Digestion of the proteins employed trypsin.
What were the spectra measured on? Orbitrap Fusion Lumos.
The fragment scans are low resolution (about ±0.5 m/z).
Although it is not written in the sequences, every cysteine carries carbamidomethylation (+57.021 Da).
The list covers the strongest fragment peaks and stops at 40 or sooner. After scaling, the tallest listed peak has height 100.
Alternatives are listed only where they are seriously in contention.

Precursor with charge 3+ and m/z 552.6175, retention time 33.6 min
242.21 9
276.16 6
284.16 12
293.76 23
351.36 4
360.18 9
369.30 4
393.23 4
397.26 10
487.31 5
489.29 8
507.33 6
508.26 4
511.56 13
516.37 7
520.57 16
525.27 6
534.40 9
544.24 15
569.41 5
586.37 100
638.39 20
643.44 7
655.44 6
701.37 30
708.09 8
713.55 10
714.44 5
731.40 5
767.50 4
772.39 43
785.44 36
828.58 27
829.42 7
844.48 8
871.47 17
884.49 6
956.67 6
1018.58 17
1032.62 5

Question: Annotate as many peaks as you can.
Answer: y3 +QGR 360.18 | y4 +E 489.29 | y5 +P 586.37 | y5(2+) 293.76 | y6 +D 701.37 | y6(2+) 351.36 | y7 +A 772.39 | y8 +V 871.47 | y9 +F 1018.58 | y13(2+) 708.09 | b2 +LQ 242.21 | b5 +PGE 525.27 | b6 +I 638.39 | b7 +F 785.44 | b7(2+) 393.23 | b8 +V 884.49 | b5-H2O 507.33 | b7-H2O 767.50

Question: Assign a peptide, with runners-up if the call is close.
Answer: LQPGEIFVADPEQGR
ID confidence: 0.99
Alternatives: none found